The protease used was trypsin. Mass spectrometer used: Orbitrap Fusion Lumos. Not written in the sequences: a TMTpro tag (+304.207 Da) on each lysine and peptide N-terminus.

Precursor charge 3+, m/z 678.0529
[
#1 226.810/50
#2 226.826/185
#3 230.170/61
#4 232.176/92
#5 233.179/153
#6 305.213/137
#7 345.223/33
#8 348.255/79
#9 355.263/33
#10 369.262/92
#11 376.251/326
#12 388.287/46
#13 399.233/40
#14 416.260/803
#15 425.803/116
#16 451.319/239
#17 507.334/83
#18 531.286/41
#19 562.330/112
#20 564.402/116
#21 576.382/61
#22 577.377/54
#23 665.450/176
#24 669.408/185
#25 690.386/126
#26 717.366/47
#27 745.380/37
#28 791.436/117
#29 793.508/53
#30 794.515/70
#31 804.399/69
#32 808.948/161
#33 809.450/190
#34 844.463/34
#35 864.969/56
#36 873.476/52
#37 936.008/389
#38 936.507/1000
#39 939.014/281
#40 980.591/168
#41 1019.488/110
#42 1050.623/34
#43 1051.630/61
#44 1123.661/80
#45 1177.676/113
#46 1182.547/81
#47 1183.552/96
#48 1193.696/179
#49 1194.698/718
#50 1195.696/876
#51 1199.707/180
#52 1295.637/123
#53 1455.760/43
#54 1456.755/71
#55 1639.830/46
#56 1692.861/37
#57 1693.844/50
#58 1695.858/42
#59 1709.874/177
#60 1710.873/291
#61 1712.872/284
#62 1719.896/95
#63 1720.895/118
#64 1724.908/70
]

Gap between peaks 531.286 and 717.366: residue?
Spacing 186.080 -> tryptophan (W), residue mass 186.079.

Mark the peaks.
y3 +GLR 345.223
y4 +A 416.260
y5 +D 531.286
y6 +W 717.366
y7 +S 804.399
y9 +SQ 1019.488
y10 +Y 1182.547
y11 +L 1295.637
b1²⁺ +K 369.262
b2²⁺ +L 425.803
b3²⁺ +Y 507.334
b8²⁺ 808.948
b9²⁺ +A 844.463
y4-NH3 399.233
intact tag 305.213
b8²⁺+i 809.450
y10+i 1183.552

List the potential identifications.
* KLYSQSWDAGLR: 99%

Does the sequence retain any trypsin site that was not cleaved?
The chain stayed uncut after K1, which makes 1.

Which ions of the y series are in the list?
y3, y4, y5, y6, y7, y9, y10 and y11.

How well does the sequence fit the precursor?
Using the theoretical m/z of 678.0539, one obtains an error of -1.5 ppm.

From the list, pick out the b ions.
b1, b2, b3, b8 and b9.